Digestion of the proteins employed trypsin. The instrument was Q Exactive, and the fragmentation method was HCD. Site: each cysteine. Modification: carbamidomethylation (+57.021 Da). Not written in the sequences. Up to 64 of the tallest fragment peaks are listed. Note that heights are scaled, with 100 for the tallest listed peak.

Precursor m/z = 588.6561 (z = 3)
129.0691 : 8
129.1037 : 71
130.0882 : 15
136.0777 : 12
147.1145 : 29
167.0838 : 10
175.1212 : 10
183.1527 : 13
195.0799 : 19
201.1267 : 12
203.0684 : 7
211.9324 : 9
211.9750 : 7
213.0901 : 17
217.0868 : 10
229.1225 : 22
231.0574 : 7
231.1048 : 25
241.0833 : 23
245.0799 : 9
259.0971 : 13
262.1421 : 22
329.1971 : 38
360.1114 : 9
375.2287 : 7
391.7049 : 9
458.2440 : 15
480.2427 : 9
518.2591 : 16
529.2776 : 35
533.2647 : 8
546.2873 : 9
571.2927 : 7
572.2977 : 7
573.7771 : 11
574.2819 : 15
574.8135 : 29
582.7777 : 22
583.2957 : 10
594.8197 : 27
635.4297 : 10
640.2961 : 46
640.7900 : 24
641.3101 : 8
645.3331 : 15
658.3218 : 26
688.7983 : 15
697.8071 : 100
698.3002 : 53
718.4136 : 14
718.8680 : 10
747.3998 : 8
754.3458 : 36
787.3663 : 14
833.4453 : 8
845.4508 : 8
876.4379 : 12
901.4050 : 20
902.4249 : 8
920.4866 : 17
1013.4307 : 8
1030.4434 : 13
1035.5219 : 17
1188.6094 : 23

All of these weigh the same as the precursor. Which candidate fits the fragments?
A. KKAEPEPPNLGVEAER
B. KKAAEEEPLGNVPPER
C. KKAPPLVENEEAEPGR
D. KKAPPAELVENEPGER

C fits best.

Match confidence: 99%
Peak assignments: y1 (175.1212), y3 (329.1971), y4 (458.2440), y5 (529.2776), y6 (658.3218), y7 (787.3663), y8 (901.4050), y9 (1030.4434), y13++ (718.8680), b2++ (129.1037), b6 (635.4297), y9-NH3 (1013.4307)